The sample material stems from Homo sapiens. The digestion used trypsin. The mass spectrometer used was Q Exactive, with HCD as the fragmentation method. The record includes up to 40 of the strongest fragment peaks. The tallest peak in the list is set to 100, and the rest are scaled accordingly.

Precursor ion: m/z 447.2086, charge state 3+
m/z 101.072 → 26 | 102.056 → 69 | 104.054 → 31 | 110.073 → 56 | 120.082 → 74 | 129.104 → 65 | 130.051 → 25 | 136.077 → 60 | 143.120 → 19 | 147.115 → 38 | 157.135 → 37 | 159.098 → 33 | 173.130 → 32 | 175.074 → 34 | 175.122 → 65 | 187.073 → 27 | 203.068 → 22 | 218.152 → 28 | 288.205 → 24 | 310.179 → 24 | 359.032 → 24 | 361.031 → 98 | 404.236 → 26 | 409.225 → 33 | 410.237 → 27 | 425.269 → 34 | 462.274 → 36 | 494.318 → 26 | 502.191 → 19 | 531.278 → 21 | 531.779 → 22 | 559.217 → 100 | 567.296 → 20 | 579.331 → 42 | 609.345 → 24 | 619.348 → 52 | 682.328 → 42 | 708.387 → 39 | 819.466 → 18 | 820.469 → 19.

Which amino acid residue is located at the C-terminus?
It is lysine (K).

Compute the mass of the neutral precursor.
1338.604 Da = 3 × (m/z − 1.00728).

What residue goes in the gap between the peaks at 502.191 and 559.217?
The separation is 57.026, consistent with glycine (G) at residue mass 57.021.

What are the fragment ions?
  129.10 y1-H2O
  136.08 imm Y
  147.12 y1
  218.15 y2
  404.24 y3
  502.19 b4
  559.22 b5
  567.30 y4
  682.33 y5

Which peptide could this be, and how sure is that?
DRDDGVDYWAK
Estimated confidence: confident
Runners-up: none found

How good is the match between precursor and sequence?
The deviation from the calculated m/z of 447.2020 is +14.9 ppm.

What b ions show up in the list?
b4 and b5.

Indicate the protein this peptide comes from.
Bcl-2-associated transcription factor 1 (BCLAF1, Q9NYF8), residues 851 to 861.

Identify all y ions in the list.
y1, y2, y3, y4 and y5.